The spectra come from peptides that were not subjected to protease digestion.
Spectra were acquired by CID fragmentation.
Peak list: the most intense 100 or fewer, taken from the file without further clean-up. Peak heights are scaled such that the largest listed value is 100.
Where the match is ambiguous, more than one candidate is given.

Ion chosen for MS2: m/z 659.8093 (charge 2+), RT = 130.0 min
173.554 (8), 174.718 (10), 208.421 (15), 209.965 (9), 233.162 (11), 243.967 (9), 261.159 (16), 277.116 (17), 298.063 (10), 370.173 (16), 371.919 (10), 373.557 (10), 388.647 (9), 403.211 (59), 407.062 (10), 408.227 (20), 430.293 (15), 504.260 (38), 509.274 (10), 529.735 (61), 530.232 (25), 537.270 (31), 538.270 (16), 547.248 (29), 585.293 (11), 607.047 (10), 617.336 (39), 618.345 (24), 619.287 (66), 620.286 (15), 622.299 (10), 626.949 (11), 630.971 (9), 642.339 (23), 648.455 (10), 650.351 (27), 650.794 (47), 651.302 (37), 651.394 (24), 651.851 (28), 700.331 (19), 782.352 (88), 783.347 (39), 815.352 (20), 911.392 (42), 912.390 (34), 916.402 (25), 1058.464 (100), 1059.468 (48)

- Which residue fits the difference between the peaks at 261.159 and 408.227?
  The separation is 147.068, consistent with phenylalanine (F) at residue mass 147.068.

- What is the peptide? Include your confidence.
  - FLFEYDTPRM, 99%

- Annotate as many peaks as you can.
  403.211 y3, 504.260 y4, 619.287 y5, 782.352 y6, 911.392 y7, 1058.464 y8, 529.735 y8++, 261.159 b2, 408.227 b3, 537.270 b4, 700.331 b5, 815.352 b6, 916.402 b7, 585.293 b9++, 233.162 a2, 509.274 a4, 650.794 p-H2O++, 277.116 int FE, 530.232 y8++ iso1, 538.270 b4 iso1, 620.286 y5 iso1, 651.302 p-H2O++ iso1, 912.390 y7 iso1, 1059.468 y8 iso1

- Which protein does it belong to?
  P2X purinoceptor 1 (P2RX1, P51575), residues 12 to 21.

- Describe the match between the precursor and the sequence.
  Calculation gives m/z 659.8105, hence an error of -1.8 ppm.

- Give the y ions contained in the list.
  y3, y4, y5, y6, y7 and y8.

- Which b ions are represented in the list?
  b2, b3, b4, b5, b6, b7 and b9.